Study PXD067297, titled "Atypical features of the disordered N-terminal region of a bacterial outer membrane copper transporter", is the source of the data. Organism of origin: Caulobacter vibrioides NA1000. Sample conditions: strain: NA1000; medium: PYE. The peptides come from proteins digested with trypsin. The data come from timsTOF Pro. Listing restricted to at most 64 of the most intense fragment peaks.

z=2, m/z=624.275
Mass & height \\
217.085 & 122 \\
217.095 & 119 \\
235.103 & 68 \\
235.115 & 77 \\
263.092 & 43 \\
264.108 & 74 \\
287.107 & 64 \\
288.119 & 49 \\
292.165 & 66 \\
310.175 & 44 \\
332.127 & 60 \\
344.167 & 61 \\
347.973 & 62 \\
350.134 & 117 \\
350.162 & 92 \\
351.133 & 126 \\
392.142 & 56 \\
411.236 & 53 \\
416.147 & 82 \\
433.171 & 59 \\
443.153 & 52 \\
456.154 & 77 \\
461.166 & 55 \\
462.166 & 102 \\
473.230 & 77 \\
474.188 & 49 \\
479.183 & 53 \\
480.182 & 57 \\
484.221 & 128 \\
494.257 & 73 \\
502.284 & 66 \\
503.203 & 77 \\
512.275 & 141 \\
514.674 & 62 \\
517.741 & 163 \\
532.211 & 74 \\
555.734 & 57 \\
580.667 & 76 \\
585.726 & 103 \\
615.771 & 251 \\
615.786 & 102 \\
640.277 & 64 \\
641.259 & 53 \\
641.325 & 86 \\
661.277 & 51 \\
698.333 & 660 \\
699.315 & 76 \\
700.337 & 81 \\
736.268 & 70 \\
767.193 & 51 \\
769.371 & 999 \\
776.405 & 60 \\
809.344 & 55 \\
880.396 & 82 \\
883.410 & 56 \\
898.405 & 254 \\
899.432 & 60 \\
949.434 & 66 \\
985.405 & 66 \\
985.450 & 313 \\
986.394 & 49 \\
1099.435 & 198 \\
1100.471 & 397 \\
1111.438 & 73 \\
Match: FDSEAGETTYK
Est. probability: 99%
Could also be: -
Mods: none | Chemical formula: C54H78N12O22 | Calculated mass: 1246.5354 Da | Bonds covered: 8 of 10 | Source protein: TonB-dependent outer membrane receptor (CCNA_01155, A0A0H3C8S1) | Taxon: Caulobacter vibrioides | Measured neutral mass: 1246.535 Da | Cleavage: one end was not made by the enzyme | Order not shown by the fragments: Y10-K11
What each peak is: 288.119 [internal SEA], 292.165 [y2-18], 310.175 [y2], 332.127 [b3-18], 350.134 [b3], 461.166 [b4-18], 479.183 [b4], 484.221 [y9-18^2], 494.257 [y4-18], 512.275 [y4], 532.211 [b5-18], 615.771 [precursor-17^2], 641.325 [y5], 698.333 [y6], 736.268 [b7], 769.371 [y7], 880.396 [y8-18], 898.405 [y8], 985.450 [y9], 1100.471 [y10]